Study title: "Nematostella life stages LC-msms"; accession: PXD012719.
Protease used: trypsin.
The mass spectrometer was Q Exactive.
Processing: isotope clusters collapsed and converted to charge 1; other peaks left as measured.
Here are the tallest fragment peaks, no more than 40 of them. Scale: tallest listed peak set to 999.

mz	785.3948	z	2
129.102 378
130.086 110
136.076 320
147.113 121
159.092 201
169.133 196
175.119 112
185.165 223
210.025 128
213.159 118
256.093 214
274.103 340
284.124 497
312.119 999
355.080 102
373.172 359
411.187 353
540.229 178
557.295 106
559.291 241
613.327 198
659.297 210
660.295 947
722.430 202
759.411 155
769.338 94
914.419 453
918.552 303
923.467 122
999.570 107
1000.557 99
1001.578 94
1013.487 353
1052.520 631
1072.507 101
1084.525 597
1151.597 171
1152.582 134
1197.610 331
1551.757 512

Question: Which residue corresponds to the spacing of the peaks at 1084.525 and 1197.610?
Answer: Gap: 113.085 | Match: leucine or isoleucine (L/I) | Residue mass: 113.084

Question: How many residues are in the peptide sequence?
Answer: Residues: 15.

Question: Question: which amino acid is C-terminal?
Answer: K, that is, lysine.

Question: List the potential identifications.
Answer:
  GSEVLAVEGDLSHEK: near certain, 99%

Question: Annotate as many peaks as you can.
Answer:
129.102: y1-H2O
130.086: y1-NH3
147.113: y1
256.093: b3-H2O
274.103: b3
373.172: b4
557.295: b6
613.327: y5
914.419: y8
1013.487: y9
1052.520: b11-H2O
1084.525: y10
1197.610: y11

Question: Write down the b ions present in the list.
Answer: b3, b4 and b6.

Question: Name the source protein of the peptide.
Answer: Ketoreductase domain-containing protein (NEMVEDRAFT_v1g96329, A7RWS5), residues 49 to 63.